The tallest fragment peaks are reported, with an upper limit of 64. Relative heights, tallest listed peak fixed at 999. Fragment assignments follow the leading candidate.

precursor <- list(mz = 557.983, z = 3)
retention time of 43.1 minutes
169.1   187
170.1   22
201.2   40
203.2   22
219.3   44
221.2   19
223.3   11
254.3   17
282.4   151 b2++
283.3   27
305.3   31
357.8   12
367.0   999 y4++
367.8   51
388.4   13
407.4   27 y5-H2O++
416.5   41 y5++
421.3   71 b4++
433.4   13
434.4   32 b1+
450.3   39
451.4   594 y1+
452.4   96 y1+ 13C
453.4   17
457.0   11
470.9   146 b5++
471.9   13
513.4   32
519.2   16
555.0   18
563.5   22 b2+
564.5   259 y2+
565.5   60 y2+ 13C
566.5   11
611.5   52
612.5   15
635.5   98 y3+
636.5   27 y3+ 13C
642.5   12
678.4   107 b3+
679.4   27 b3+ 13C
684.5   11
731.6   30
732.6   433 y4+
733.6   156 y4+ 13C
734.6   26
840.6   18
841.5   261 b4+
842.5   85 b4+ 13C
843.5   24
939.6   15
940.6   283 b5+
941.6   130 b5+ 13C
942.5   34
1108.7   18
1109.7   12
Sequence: [iTRAQ8plex]-EEDYVPALK[iTRAQ8plex] - 0.99
Elemental formula: C62[13C]14H122N16[15N]2O23; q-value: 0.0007; Observed mass: 1670.927 Da

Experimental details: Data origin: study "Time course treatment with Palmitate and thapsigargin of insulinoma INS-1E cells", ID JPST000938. The sample is from Rattus rattus. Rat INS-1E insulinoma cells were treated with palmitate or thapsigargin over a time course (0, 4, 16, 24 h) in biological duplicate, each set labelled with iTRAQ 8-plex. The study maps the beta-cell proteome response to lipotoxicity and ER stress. Sample details: material: INS-1E insulinoma cells; strain: INS-1E. The digestion used trypsin. The instrument was LTQ Orbitrap Velos, and the fragmentation method was CID. Fragment m/z values are accurate only to about 0.5.